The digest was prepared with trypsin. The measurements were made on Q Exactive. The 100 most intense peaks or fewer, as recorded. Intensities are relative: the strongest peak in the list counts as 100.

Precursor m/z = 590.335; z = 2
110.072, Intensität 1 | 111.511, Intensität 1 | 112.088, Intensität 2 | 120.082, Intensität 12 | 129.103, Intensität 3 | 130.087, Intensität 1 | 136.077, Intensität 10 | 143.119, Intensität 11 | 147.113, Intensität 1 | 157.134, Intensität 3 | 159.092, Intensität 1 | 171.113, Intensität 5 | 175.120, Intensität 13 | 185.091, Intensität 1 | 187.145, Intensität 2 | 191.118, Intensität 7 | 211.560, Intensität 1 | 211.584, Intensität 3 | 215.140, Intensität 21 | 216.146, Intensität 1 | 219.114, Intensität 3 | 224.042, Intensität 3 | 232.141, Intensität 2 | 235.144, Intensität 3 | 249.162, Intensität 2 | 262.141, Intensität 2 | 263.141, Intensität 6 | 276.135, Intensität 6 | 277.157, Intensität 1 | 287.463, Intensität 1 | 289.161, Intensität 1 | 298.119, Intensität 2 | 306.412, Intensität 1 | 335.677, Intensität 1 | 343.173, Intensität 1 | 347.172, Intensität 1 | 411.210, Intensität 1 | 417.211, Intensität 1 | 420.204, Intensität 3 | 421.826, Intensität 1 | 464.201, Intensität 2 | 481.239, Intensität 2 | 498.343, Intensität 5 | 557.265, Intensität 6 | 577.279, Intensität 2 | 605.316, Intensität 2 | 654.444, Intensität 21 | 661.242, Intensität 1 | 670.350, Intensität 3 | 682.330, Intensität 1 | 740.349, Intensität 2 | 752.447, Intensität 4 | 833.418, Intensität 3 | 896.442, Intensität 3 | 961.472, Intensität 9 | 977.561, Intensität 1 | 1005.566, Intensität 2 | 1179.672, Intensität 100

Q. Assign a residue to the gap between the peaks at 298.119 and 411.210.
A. A residue mass of 113.084, that of leucine or isoleucine (L/I), matches the observed gap of 113.091.

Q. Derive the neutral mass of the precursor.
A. It is 1178.655 Da, since (m/z − 1.00728) × 2 gives that value.

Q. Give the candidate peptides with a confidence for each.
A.
* [-17.0265]-QWIDRPLIR - 99%

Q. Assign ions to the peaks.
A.
| m/z | ion |
|---|---|
| 112.09 | imm(R-NH3) |
| 159.09 | imm(W) |
| 175.12 | y1 |
| 298.12 | b2 |
| 411.21 | b3 |
| 498.34 | y4 |
| 654.44 | y5 |
| 682.33 | b5 |
| 752.45 | y6-NH3 |
| 977.56 | a8 |
| 1005.57 | b8 |
| 1179.67 | prec |